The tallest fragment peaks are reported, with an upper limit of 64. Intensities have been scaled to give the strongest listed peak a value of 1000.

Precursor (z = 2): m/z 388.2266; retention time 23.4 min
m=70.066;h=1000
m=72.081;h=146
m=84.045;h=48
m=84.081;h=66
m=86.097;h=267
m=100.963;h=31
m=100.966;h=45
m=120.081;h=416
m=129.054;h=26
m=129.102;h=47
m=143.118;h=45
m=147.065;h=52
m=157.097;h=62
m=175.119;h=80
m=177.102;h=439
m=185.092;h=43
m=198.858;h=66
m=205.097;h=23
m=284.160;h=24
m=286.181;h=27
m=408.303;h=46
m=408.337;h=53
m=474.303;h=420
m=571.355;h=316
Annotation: 175.119 -> y1 +R, 474.303 -> y4 +SVL, 571.355 -> y5 +P, 286.181 -> y5++, 205.097 -> b2 +GF, 177.102 -> a2, 157.097 -> internal-PS-CO, 185.092 -> internal-PS, 284.160 -> internal-PSV, 70.066 -> Imm-P, 72.081 -> Imm-V, 86.097 -> Imm-L/I, 120.081 -> Imm-F
Peptide candidates:
1) GFPSVLR	65%
Neutral mass: 774.439 Da

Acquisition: Sample source (organism): Homo sapiens. Sample details: material: neutrophil extracellular trap proteins (nuclease-released); treatment: PMA (phorbol 12-myristate 13-acetate); dose: 50 nM; time: 4 h stimulation; medium: RPMI 1640 with 2% human AB serum. enzyme=trypsin. Spectra were acquired on Q Exactive.